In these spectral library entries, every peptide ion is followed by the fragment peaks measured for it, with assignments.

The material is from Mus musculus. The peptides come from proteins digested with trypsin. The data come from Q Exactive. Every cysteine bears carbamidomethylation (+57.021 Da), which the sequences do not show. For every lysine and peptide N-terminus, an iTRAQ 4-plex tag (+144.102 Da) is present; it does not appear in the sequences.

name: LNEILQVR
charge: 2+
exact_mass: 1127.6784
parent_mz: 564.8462
# ProductMz,RelativeIntensity,Annotation
996.559,4,
984.583,100,
983.561,7,
967.559,4,
882.463,4,
871.500,70,y7
855.506,8,b6
854.474,8,y7-NH3
812.480,16,
784.468,6,
757.456,16,y6
727.449,9,b5
715.424,4,
672.346,3,
638.400,9,
628.414,25,y5
614.364,22,b4
603.275,12,
556.333,5,parent-NH3^2
555.841,3,parent-H2O^2
532.238,5,
520.288,14,
515.330,16,y4
503.298,4,
501.279,31,b3
473.284,7,a3
470.262,5,int. NEIL
458.309,23,
440.299,11,
402.246,9,y3
390.283,4,
388.267,4,
385.220,5,y3-NH3
383.733,3,
378.247,4,
375.162,4,
372.237,5,b2
367.210,4,
357.261,8,
357.176,12,int. NEI
319.703,7,
291.215,25,
288.203,8,
274.187,7,y2
258.193,14,b1
257.160,7,y2-NH3
244.093,5,int. NE
242.150,5,int. LQ
230.198,9,a1
228.134,4,int. QV
181.097,5,
175.119,48,y1
171.113,3,
163.119,4,
159.092,9,
158.092,11,y1-NH3
145.109,33,tag ion
141.066,4,
136.076,21,
132.070,4,
120.081,25,
110.071,14,
104.053,7,
101.071,8,imm Q
Estimated confidence: 99%

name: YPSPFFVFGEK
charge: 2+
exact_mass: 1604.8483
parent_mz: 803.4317
# ProductMz,RelativeIntensity,Annotation
1461.754,3,
1298.689,6,y10
1176.534,3,
1158.522,6,
1114.604,8,y8
1089.498,8,
976.416,100,
958.402,4,
870.487,10,y6
861.389,13,
786.358,12,
776.371,6,
761.417,3,
723.414,11,y5
657.300,33,
639.289,16,
624.347,29,y4
614.346,4,
580.268,3,
576.282,4,int. PSPFF
570.268,42,
548.284,3,
546.284,7,
533.320,4,
515.276,3,
492.260,5,b3
491.266,4,int. PFFV
477.279,18,y3
475.244,4,
463.270,3,
455.240,6,
431.199,3,
429.213,4,int. PSPF
420.257,5,y2
404.298,4,
402.245,3,y2-H2O
392.196,12,int. PFF
386.252,4,
386.137,3,
379.684,5,
320.123,4,
315.130,3,
308.172,30,b1
291.214,26,y1
280.177,12,a1
258.193,6,
258.090,3,
245.128,14,
228.098,15,
217.133,7,
201.123,7,
185.092,4,
183.113,4,
175.119,10,
175.071,4,
159.092,5,
159.076,5,
157.061,3,
145.109,37,tag ion
136.076,8,imm Y
133.043,3,
131.081,5,
120.081,26,imm F
110.071,6,
Estimated confidence: 99%

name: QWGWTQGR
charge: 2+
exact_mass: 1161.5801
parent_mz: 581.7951
# ProductMz,RelativeIntensity,Annotation
1018.485,100,
1001.459,34,
1000.471,17,
974.513,7,
904.490,19,
890.427,86,y7
860.465,12,
832.429,8,
803.443,59,
706.395,8,
704.348,52,y6
679.391,25,
675.358,17,
674.348,9,
647.318,8,
635.352,8,
596.263,12,
578.252,15,
573.281,18,parent-NH3^2
568.268,11,
528.291,10,
516.269,11,b3
513.222,8,
463.265,13,
461.246,14,y4
459.247,11,b2
449.193,8,
444.220,8,y4-NH3
431.184,9,
429.250,7,
419.273,10,
412.250,31,
402.247,15,
401.260,8,
388.268,7,
363.723,9,
360.199,20,y3
348.236,26,
343.173,9,y3-NH3
332.206,9,
326.146,9,
316.165,15,
291.215,48,
287.135,7,int. TQG
273.168,47,b1
259.152,27,
245.173,22,a1
244.108,9,
232.140,10,y2
231.157,7,
230.114,14,
175.119,76,y1
169.097,10,
163.119,26,
162.135,12,
159.092,23,imm W
158.093,24,y1-NH3
145.114,7,
145.108,74,tag ion
136.076,10,
130.065,13,
120.081,15,
112.087,8,imm R-NH3
110.071,26,
Estimated confidence: 99%